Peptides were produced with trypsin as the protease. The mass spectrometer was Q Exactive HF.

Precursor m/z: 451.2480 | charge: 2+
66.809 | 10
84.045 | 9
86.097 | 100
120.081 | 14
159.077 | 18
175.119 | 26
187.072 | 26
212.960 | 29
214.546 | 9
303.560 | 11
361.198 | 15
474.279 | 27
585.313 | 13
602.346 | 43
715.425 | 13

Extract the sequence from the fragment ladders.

Given a precursor m/z of 451.2480 and a charge of 2+, the neutral mass equals 900.481 Da.

Beginning at water plus a proton (19.018), read the y ions from the C-terminus:
y1 175.119: +156.101 = R
y2 361.198: +186.079 = W
y3 474.279: +113.081 = L/I
y4 602.346: +128.067 = Q
y5 715.425: +113.079 = L/I
Whole peptide (MH+) minus the last y ion: 186.06 = possibly W, or A + D, or E + G

Reading, N- to C-terminus: [186.06 Da]LQLWR (unresolved stretches are given as masses). I and L are not distinguished.

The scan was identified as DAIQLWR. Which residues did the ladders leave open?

DA weighs 186.064, for the gap of 186.06.
Total: 900.482 Da calculated, 900.481 Da from the precursor.

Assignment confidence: confident
Marked peaks: 84.045 is Imm-Q-NH3; 86.097 is Imm-L/I; 159.077 is a2+; 175.119 is y1+; 187.072 is b2+; 361.198 is y2+; 474.279 is y3+; 585.313 is y4-NH3+; 602.346 is y4+; 715.425 is y5+